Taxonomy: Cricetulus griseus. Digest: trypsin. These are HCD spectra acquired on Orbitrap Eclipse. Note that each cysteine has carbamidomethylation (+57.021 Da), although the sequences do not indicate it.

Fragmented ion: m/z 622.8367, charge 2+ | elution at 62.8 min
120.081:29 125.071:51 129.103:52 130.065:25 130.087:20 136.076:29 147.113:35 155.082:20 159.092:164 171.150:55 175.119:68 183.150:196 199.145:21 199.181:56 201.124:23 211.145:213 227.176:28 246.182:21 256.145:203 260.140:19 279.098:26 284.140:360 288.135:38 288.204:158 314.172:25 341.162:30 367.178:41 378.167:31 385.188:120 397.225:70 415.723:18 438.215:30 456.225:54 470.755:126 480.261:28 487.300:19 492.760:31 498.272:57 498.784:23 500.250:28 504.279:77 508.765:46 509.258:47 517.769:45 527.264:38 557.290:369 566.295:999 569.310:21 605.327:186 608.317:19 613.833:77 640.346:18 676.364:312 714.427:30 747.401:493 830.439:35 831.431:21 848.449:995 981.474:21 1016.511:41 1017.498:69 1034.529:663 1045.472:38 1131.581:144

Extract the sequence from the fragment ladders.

The precursor sits at m/z 622.8367 with charge 2+, so the neutral mass is 1243.659 Da.

y ladder as read from the C-terminus, with water plus a proton (19.018) as the base:
y1 175.119: +156.101 = R
y2 288.204: +113.085 = L/I
y4 504.279: +216.075 = a gap that may be D + T, or E + S (this step gives no order)
y5 605.327: +101.048 = T
y6 676.364: +71.037 = A
y7 747.401: +71.037 = A
y8 848.449: +101.048 = T
y9 1034.529: +186.080 = W
y10 1131.581: +97.052 = P
Last y ion to whole peptide (MH+): 113.09 = L/I

b ladder, read from the N-terminal end, beginning with a proton (1.007):
b2 211.145: +210.138 = a gap that may be L/I + P (this step gives no order)
b3 397.225: +186.080 = W
b4 498.272: +101.047 = T
b5 569.310: +71.038 = A
b6 640.346: +71.036 = A

Together the steps give LPWTAAT[gap 216.075]LR, with each open stretch written as its mass. I and L are not distinguished.

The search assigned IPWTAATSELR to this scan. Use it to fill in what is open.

Gap 216.075 -> SE (216.075)
Calculated mass 1243.656 Da; observed 1243.659 Da.

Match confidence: near certain
Annotation: 175.119 y1; 288.204 y2; 504.279 y4; 605.327 y5; 676.364 y6; 747.401 y7; 848.449 y8; 1034.529 y9; 517.769 y9^2; 1131.581 y10; 566.295 y10^2; 211.145 b2; 397.225 b3; 498.272 b4; 569.310 b5; 640.346 b6; 830.439 y8-H2O; 415.723 y8-H2O^2; 1016.511 y9-H2O; 1017.498 y9-NH3; 508.765 y9-H2O^2; 509.258 y9-NH3^2; 557.290 y10-H2O^2; 480.261 b4-H2O; 183.150 a2; 613.833 precursor-H2O^2; 256.145 internal-PW-CO; 260.140 internal-WT-CO; 284.140 internal-PW; 288.135 internal-WT; 367.178 internal-PWT-H2O; 385.188 internal-PWT; 456.225 internal-PWTA; 527.264 internal-PWTAA; 159.092 immonium W